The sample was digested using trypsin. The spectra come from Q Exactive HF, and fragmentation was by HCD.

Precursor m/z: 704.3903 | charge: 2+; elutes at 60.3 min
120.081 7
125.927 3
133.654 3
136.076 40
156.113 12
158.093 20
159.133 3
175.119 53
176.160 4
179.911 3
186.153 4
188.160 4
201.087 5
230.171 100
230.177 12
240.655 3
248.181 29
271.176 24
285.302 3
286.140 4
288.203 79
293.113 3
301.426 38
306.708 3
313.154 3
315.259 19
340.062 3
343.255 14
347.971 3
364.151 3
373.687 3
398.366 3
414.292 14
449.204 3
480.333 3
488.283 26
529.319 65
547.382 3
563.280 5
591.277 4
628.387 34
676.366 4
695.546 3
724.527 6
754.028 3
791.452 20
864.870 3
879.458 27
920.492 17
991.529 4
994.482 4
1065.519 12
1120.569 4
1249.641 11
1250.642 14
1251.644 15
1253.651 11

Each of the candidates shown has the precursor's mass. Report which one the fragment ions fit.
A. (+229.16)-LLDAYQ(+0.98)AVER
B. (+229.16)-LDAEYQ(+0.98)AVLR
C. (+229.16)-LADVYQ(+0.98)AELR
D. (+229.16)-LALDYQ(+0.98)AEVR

C, which is (+229.16)-LADVYQ(+0.98)AELR.

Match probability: 99%
Annotation:
- 136.076: immonium Y
- 158.093: y1-NH3
- 175.119: y1
- 201.087: Q(+0.98)A internal
- 230.171: whole tag
- 271.176: y2-NH3
- 286.140: ADV internal
- 288.203: y2
- 293.113: YQ(+0.98) internal
- 315.259: a1
- 343.255: b1
- 364.151: YQ(+0.98)A internal
- 414.292: b2
- 449.204: ADVY internal
- 488.283: y4
- 529.319: b3
- 628.387: b4
- 791.452: b5
- 879.458: y7
- 920.492: b6
- 991.529: b7
- 994.482: y8
- 1065.519: y9
- 1120.569: b8